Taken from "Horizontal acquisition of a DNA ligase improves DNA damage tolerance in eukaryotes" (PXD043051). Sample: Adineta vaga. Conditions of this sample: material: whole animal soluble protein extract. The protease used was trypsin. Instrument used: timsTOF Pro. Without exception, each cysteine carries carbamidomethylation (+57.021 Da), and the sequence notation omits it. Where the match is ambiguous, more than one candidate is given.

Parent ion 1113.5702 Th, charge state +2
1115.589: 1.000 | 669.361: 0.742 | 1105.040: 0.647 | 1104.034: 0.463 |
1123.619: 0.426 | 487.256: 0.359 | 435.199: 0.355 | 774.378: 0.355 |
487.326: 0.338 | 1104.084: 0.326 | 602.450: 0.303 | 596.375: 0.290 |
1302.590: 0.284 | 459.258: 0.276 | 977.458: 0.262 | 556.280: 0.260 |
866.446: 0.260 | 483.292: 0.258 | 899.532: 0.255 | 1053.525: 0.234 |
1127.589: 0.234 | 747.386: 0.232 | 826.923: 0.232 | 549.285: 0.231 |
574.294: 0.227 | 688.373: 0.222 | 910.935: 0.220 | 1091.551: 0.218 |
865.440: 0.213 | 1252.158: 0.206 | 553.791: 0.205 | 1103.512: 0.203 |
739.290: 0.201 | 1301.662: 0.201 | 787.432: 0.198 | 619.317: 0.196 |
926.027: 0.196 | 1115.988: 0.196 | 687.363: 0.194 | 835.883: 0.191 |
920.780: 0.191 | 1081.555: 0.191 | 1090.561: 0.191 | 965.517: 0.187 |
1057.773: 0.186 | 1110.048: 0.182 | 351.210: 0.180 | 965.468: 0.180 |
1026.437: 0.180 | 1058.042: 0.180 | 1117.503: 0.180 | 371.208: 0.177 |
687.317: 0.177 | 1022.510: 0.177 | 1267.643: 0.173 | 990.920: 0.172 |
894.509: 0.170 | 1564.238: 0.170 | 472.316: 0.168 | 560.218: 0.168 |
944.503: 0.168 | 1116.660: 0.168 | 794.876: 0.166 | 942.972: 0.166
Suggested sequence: [-17.0265]-QYIVSLVISHSQNPELMER (90%)
Modified residues: cyclisation to pyroglutamate on the N-terminus
Molecular formula: C98H156N26O31S
Calculated monoisotopic mass: 2225.1151 Da
Peak annotations:
y3: 435.199
y6: 774.378
y9: 1103.512
y14^2: 826.923
y18^2: 1058.042
b4: 487.256
b5: 574.294
b6: 687.363
b8: 899.532
b10: 1123.619
b5-H2O: 556.280
b6-H2O: 669.361
b10-NH3^2: 553.791
a4: 459.258
prec-NH3^2: 1105.040